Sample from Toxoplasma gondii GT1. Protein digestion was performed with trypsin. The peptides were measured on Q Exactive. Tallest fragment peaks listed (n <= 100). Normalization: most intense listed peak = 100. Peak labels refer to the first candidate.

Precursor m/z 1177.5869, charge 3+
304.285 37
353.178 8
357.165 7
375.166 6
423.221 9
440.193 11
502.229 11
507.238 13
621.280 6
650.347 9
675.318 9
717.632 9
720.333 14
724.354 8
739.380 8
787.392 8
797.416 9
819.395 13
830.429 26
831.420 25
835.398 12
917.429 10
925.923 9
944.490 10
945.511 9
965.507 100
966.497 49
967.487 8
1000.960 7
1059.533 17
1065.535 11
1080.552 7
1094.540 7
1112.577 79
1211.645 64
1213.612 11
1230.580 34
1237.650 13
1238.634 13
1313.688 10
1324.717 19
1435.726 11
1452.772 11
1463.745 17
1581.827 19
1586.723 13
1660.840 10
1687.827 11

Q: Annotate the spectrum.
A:
y6 650.347
y7 +F 797.416
y9 +PA 965.507
y10 +F 1112.577
y11 +V 1211.645
y12 +L 1324.717
y13 +Q 1452.772
y14 +E 1581.827
b4 507.238
b6 +PA 675.318
b8 +GV 831.420
b9 +I 944.490
b10 +D 1059.533
b12 +GN 1230.580
b15 +PC(cam)V 1586.723
b17^2 +TY 925.923
y10-H2O 1094.540
y13-NH3 1435.726
b16-H2O^2 835.398
b17-NH3^2 917.429
int. PAFGE 502.229
int. PC(cam)VTYV 720.333

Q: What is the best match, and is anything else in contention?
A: KAFC(cam)PAGVIDGNPC(cam)VTYVEQLVFPAFGEFAVK - 99%

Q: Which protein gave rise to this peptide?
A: tyrosine--tRNA ligase (TGGT1_251880, S7V0F3), residues 439 to 470.

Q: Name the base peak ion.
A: mz=965.507; ion=y9; description=the last 9 residues (PAFGEFAVK), charge 1+